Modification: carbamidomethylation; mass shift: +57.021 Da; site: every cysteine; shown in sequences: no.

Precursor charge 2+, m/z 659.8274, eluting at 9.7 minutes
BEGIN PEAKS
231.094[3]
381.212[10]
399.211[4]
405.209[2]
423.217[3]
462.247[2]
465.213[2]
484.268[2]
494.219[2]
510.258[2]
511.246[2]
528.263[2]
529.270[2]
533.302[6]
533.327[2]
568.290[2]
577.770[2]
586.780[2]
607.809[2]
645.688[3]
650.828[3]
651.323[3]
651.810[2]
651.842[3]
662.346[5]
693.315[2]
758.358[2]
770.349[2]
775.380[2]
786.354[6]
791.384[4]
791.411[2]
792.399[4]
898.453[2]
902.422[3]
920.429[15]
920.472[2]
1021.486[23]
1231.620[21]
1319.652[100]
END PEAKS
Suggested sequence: SPLTEEEKNSGK [0.99]
Chemical formula: C54H91N15O23; Intensity explained: 44%; Backbone bonds with an ion: 8 of 11; Taxon: Flavobacterium johnsoniae
Peaks accounted for:
1021.486 → y9
1231.620 → y11
920.429 → y8
381.212 → b4-H2O
533.302 → y5
786.354 → b7
662.346 → y6
791.384 → y7
902.422 → y8-H2O
651.323 → prec-NH3^2
650.828 → prec-H2O^2
586.780 → b11^2
577.770 → b11-H2O^2
511.246 → y9^2
528.263 → b5
510.258 → b5-H2O
405.209 → y4
607.809 → y11-NH3^2
758.358 → a7

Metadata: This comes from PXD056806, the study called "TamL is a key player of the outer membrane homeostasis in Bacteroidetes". Taxonomy: Flavobacterium johnsoniae. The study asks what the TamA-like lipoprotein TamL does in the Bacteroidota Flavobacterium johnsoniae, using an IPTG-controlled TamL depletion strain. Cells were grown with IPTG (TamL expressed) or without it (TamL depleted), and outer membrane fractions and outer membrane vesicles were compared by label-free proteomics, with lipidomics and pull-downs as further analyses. Sample conditions: medium: CYE medium. Protein digestion was performed with trypsin. Data acquired on timsTOF Pro.